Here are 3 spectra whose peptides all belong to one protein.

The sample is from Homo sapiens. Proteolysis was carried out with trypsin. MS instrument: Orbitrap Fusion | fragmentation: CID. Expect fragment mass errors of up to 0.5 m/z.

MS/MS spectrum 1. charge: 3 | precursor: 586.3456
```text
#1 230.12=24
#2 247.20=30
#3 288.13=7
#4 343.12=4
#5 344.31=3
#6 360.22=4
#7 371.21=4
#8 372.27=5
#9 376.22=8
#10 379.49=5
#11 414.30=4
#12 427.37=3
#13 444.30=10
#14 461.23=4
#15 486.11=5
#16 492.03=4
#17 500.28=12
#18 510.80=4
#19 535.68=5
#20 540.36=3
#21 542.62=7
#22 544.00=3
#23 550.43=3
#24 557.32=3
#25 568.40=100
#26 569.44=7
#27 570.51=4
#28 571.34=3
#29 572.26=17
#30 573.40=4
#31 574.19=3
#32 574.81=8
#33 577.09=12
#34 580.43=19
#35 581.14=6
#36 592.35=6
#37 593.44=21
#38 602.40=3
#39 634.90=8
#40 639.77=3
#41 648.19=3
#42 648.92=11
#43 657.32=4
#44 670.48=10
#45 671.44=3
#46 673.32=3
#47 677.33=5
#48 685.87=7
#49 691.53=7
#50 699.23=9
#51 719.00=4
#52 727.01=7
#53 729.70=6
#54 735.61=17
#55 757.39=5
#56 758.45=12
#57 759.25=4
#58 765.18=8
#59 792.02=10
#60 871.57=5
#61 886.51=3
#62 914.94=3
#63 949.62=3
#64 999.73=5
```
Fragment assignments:
288.13: y2
572.26: y5
758.45: y6
886.51: y7
557.32: b3
670.48: b4
871.57: b6
999.73: b7
500.28: b7^2
593.44: b8^2
685.87: b10^2
735.61: b11^2
792.02: b12^2
444.30: y4 or b2
580.43: precursor-H2O^3
573.40: y5+i
671.44: b4+i
Candidate: [+229.1629]-LTLLSNQWQGVIR
Certainty: 0.99
Lower-ranked matches: none

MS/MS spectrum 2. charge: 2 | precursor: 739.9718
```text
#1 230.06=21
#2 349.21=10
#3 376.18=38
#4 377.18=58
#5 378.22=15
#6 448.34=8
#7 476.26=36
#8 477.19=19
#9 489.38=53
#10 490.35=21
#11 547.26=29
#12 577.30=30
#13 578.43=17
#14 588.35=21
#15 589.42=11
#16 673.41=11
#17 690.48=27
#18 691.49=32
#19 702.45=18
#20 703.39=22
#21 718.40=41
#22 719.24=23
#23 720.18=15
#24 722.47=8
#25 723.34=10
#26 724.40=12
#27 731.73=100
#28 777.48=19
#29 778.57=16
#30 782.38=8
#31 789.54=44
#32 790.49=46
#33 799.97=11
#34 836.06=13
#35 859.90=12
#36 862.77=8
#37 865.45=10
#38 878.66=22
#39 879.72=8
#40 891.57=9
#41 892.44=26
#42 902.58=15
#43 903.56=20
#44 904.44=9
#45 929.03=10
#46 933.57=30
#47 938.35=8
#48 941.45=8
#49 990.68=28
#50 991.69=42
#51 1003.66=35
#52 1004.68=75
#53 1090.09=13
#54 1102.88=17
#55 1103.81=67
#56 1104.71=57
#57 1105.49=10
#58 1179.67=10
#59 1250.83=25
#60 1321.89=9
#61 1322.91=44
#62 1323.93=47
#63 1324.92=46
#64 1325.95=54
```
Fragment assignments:
376.18: y1
489.38: y2
588.35: y3
702.45: y4
789.54: y5
902.58: y6
1003.66: y7
1102.88: y8
377.18: b1
476.26: b2
577.30: b3
690.48: b4
777.48: b5
891.57: b6
990.68: b7
1103.81: b8
349.21: a1
448.34: a2
378.22: b1+i
490.35: y2+i
1104.71: b8+i
Candidate: [+229.1629]-FVTLSNVLK[+229.1629]
Certainty: 0.99
Lower-ranked matches: none

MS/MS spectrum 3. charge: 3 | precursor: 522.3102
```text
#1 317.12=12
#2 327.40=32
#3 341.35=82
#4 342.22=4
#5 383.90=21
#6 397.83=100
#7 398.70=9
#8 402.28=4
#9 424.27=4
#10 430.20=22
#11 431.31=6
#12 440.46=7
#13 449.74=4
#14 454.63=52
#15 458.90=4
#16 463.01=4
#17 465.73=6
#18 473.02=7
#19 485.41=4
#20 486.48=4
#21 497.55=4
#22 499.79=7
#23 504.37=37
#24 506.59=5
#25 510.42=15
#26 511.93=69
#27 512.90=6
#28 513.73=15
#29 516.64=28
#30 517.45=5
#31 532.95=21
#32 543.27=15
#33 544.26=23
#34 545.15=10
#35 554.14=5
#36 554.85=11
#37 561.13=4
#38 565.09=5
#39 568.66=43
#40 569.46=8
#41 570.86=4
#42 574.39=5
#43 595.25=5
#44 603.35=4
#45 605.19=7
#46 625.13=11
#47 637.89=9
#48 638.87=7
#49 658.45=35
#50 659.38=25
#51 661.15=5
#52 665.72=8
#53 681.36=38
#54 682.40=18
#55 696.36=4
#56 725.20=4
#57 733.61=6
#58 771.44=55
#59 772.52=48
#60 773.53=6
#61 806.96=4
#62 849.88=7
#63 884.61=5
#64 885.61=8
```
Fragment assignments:
317.12: y3
430.20: y4
543.27: y5
658.45: y6
771.44: y7
884.61: y8
383.90: y10^3
544.26: b2
681.36: b3
397.83: b4^2
454.63: b5^2
511.93: b6^2
568.66: b7^2
625.13: b8^2
341.35: b3^2 or y9^3
516.64: precursor-H2O^3
431.31: y4+i
545.15: b2+i
682.40: b3+i
Candidate: [+229.1629]-WQHLLDLIAAR
Certainty: 0.99
Lower-ranked matches: none

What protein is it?
Nesprin-1 (SYNE1, Q8NF91).